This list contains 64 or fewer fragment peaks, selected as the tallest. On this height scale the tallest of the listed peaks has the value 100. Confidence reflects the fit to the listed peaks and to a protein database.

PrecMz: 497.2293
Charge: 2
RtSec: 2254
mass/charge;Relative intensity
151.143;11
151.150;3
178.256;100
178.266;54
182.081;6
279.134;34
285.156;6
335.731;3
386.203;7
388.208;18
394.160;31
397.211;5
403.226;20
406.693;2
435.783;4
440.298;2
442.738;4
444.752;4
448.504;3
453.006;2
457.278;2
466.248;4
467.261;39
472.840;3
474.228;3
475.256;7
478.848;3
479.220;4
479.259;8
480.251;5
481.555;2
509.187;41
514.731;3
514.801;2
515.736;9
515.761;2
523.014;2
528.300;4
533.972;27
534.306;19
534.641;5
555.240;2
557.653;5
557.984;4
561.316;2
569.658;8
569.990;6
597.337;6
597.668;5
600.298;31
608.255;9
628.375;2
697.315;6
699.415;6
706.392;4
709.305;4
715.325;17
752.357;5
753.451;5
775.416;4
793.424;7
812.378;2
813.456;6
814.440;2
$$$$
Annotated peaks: y1+ = 182.081, y2+ = 279.134, y3+ = 394.160, y4+ = 509.187, y5+ = 608.255, y6+ = 709.305, b3+ = 285.156, b4+ = 386.203, b6+ = 600.298, b7+ = 715.325, b8+ = 812.378, b5-H2O+ = 467.261, b7-H2O+ = 697.315
Ranking: {"VGQTVDDPY": 0.99}
Modifications: none | Elemental formula: C43H64N10O17 | Calculated mass: 992.4451 Da | Precursor mass error: -1.0 ppm | Share of listed intensity explained: 35% | Bond coverage: 6 of 8 | Protein match: Cofilin-1 (CFL1, P23528) | Protein's organism: Homo sapiens | Order not shown by the fragments: V1-Q3

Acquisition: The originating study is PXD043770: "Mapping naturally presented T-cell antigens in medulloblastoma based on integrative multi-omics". organism=Homo sapiens. The sample: material: brain tumor tissue; clinical group: medulloblastoma; extract: HLA class I immunoprecipitation (W6/32). The peptides under study were measured in the absence of a protease digestion step. Fragmentation: CID; instrument: Orbitrap Fusion Lumos.